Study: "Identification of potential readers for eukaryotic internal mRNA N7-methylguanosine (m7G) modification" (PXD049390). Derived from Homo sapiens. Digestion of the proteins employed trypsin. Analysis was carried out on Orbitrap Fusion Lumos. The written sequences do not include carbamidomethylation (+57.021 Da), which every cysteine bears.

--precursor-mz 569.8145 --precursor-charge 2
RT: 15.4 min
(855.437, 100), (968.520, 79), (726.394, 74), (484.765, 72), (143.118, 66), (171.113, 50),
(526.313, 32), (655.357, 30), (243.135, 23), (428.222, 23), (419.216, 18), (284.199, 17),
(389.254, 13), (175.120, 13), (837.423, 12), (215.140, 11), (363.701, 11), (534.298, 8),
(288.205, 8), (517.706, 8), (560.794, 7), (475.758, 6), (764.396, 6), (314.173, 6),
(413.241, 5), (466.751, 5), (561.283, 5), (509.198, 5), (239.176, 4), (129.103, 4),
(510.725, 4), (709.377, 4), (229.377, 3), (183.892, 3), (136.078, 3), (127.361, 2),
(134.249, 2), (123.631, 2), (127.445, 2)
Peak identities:
175.120: y1
288.205: y2
389.254: y3
526.313: y4
655.357: y5
726.394: y6
363.701: y6++
855.437: y7
428.222: y7++
968.520: y8
484.765: y8++
534.298: y9++
171.113: b2
284.199: b3
413.241: b4
837.423: y7-H2O
419.216: y7-H2O++
475.758: y8-H2O++
143.118: a2
215.140: int. TL
243.135: int. IE
314.173: int. IEA
Leading candidate: AVIEAEHTLR
Assignment confidence: very strong
Other possibilities: none in contention
Modified residues: none; Mass error: +0.2 ppm; Explained intensity: 91%; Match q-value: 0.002; Organism: Homo sapiens; Neutral mass: 1137.614 Da; Specificity: one end was not made by the enzyme; Order taken from the database: none